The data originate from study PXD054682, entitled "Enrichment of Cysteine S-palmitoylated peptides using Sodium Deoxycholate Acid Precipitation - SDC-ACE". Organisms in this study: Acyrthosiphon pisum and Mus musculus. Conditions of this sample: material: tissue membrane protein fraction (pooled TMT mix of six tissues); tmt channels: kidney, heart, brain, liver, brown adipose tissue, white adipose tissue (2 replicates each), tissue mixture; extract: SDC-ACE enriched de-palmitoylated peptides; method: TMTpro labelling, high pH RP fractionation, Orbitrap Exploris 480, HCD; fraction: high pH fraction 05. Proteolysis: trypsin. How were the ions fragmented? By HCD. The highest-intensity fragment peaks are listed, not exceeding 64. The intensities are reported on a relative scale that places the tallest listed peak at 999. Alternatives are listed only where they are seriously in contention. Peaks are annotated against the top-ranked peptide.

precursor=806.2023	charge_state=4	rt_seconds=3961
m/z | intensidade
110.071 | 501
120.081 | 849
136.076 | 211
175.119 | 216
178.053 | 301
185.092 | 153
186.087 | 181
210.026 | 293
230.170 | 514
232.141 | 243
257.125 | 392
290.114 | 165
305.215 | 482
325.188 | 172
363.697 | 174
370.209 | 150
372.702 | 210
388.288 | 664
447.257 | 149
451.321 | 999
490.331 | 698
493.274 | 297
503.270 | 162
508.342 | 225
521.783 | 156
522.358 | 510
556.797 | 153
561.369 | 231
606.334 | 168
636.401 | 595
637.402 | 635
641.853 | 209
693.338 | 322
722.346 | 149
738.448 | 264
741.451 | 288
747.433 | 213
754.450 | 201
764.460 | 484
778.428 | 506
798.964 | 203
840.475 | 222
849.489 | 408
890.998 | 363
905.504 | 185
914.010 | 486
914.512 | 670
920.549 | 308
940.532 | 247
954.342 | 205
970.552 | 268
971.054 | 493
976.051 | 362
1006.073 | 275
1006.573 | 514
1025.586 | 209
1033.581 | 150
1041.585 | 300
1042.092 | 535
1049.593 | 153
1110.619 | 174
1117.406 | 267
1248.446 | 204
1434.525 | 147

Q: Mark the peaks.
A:
y1+ +K[TMTpro]: 451.32
y2+ +A: 522.36
y3+ +N: 636.40
y4+ +Q: 764.46
y6+ +GV: 920.55
y7+ +E: 1049.59
y8++ +K[TMTpro]: 741.45
y9++ +D: 798.96
y10++ +T: 849.49
y11++ +E: 914.01
y12++ +I: 970.55
y13++ +A: 1006.07
y14++ +A: 1041.59
b2+ +GK[TMTpro]: 490.33
b3+ +F: 637.40
b4+ +T: 738.45
b9++: 606.33
b10++ +A: 641.85
y4-NH3+: 747.43
y10-H2O++: 840.48
y11-NH3++: 905.50
NA internal: 186.09
ETDK[TMTpro] internal: 778.43
immonium F: 120.08
tag ion: 305.22
y11++ M+1: 914.51
y12++ M+1: 971.05
y13++ M+1: 1006.57
y14++ M+1: 1042.09

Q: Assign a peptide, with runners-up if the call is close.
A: GK[TMTpro]FTTSDVAAIETDK[TMTpro]EGVQNAK[TMTpro], high, 99%

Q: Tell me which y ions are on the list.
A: y1, y2, y3, y4, y6, y7, y8, y9, y10, y11, y12, y13 and y14.

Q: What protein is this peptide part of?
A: Hexokinase-1 (Hk1, P17710, Mus musculus), residues 388 to 409.

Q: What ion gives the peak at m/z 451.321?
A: For m/z 451.321, the assignment is y1+: the last residue (K), charge 1+.

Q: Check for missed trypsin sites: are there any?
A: 2 skipped, after K2 and K15.